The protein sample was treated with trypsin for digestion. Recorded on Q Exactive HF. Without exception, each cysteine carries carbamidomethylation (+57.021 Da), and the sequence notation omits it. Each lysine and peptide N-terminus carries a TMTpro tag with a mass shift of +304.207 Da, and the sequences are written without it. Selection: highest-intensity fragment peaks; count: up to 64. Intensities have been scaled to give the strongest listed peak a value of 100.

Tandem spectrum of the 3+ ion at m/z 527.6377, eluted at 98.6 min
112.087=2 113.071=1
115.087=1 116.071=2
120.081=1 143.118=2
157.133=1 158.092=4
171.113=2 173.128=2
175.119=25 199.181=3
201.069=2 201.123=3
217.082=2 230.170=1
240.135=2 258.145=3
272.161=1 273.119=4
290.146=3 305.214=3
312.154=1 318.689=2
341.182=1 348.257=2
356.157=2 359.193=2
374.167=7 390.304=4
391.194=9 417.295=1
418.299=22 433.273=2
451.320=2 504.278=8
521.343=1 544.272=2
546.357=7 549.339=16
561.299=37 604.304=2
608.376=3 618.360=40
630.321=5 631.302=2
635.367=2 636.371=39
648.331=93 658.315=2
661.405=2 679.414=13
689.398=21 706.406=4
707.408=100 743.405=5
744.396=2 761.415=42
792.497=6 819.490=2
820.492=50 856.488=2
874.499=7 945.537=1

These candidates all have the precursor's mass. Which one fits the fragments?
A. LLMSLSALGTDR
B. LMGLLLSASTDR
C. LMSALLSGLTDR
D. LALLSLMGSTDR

C, LMSALLSGLTDR. Matched b and y ion counts: 5 for A, 5 for B, 14 for C and 4 for D.

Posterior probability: 99%
Peak identities: b4 (707.408), y6 (648.331), b5 (820.492), y7 (761.415), b3-H2O (618.360), b3 (636.371), y5 (561.299), y1 (175.119), b1 (418.299), b4-H2O (689.398), b2 (549.339), a4 (679.414), y3 (391.194), y4 (504.278), y8 (874.499), y3-NH3 (374.167), a5 (792.497), y7-H2O (743.405), y6-H2O (630.321), a1 (390.304), y2-NH3 (273.119), y1-NH3 (158.092), LSG internal (258.145), a3 (608.376), whole tag (305.214), y2 (290.146), LS internal (201.123), TD internal (217.082), y5-NH3 (544.272), y6-NH3 (631.302), LSG-H2O internal (240.135), LS-CO internal (173.128), GL-CO internal (143.118), SGLT internal (359.193), y7-NH3 (744.396), y8-H2O (856.488), immonium R-NH3 (112.087), GL internal (171.113), SAL internal (272.161), y9 (945.537), a2 (521.343)